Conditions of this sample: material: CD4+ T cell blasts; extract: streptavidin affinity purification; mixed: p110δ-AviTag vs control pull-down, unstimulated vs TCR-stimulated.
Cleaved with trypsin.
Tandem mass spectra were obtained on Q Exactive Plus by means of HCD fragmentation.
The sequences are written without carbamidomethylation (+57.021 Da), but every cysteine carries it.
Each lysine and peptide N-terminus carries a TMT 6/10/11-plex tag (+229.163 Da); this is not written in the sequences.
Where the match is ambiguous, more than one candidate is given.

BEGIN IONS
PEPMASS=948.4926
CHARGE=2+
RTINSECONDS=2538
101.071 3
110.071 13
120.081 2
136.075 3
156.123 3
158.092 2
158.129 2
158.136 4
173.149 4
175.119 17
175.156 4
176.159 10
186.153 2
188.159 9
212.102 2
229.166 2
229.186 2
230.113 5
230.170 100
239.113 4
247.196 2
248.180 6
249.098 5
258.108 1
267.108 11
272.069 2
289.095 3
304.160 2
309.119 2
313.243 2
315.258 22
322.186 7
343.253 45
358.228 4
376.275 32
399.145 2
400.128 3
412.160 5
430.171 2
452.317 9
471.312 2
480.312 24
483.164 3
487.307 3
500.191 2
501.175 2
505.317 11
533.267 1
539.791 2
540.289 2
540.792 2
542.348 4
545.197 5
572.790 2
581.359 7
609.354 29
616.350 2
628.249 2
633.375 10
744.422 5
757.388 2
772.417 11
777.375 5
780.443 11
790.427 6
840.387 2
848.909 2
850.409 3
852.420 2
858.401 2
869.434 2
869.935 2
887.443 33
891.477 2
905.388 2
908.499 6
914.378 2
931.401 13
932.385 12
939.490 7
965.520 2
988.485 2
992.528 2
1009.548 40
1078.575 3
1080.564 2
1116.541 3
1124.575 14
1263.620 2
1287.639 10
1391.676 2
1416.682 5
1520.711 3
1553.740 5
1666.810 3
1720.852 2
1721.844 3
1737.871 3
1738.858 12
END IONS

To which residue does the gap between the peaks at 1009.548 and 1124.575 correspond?
Peak-to-peak difference 115.027; matches asparagine (N) with deamidation, residue mass 115.027.

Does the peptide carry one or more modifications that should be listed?
Yes, the peptide is modified: deamidation on N5.

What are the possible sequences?
LHEYN(+0.98)TQFQEK 99%

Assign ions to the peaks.
101.071 = imm Q, 110.071 = imm H, 120.081 = imm F, 136.075 = imm Y, 212.102 = TQ-18 internal, 230.113 = TQ internal, 230.170 = whole tag, 239.113 = HE-28 internal, 249.098 = HE-18 internal, 258.108 = QE internal, 267.108 = HE internal, 315.258 = a1, 343.253 = b1, 376.275 = y1, 412.160 = HEY-18 internal, 430.171 = HEY internal, 452.317 = a2, 480.312 = b2, 487.307 = y2-18, 505.317 = y2, 545.197 = HEYN(+0.98) internal, 581.359 = a3, 609.354 = b3, 616.350 = y3-17, 633.375 = y3, 744.422 = a4, 772.417 = b4, 777.375 = y10^2, 780.443 = y4, 869.434 = b5-18, 887.443 = b5, 891.477 = y5-17, 908.499 = y5, 939.490 = prec-18^2, 988.485 = b6, 992.528 = y6-17, 1009.548 = y6, 1116.541 = b7, 1124.575 = y7, 1263.620 = b8, 1287.639 = y8, 1391.676 = b9, 1416.682 = y9, 1520.711 = b10, 1553.740 = y10

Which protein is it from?
Phosphatidylinositol 3-kinase regulatory subunit alpha (Pik3r1, P26450), residues 449 to 459.

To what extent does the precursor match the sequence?
The calculated m/z comes out at 948.4988, for an error of -6.6 ppm.

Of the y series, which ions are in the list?
y1, y2, y3, y4, y5, y6, y7, y8, y9 and y10.

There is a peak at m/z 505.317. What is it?
That's y2 at m/z 505.317, in other words the last 2 residues (EK), charge 1+.